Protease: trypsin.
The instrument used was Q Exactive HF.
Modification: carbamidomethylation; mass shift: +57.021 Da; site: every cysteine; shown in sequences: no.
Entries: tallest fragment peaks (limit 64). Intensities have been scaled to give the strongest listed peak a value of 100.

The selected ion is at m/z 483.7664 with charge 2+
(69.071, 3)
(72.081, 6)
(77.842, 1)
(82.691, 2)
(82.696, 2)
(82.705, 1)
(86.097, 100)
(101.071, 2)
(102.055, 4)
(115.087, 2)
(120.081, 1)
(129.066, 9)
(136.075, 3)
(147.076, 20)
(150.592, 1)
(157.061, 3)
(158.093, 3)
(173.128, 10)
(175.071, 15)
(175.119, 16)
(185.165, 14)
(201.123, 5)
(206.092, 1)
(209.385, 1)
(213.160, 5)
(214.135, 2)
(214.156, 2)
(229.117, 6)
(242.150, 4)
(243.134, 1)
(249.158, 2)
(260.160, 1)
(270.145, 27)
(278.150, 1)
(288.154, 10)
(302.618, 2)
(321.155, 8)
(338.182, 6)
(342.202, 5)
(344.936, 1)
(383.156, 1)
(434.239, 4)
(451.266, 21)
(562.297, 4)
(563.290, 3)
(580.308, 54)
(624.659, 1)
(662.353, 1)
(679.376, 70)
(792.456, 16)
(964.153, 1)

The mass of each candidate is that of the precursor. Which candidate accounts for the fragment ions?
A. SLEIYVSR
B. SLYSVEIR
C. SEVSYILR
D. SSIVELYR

D fits best. Series b and y, matched ions: 2 for A, 2 for B, 1 for C and 8 for D.

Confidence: very strong
Fragment matches:
mz,ion
72.08,immonium V
86.10,immonium L/I
102.06,immonium E
136.08,immonium Y
147.08,a2
157.06,b2-H2O
158.09,y1-NH3
173.13,internal SI-CO
175.07,b2
175.12,y1
185.17,internal IV-CO
201.12,internal SI
213.16,internal IV
229.12,internal VE
243.13,internal EL
260.16,a3
270.15,b3-H2O
288.15,b3
321.16,y2-NH3
338.18,y2
342.20,internal IVE
434.24,y3-NH3
451.27,y3
562.30,y4-H2O
580.31,y4
662.35,y5-NH3
679.38,y5
792.46,y6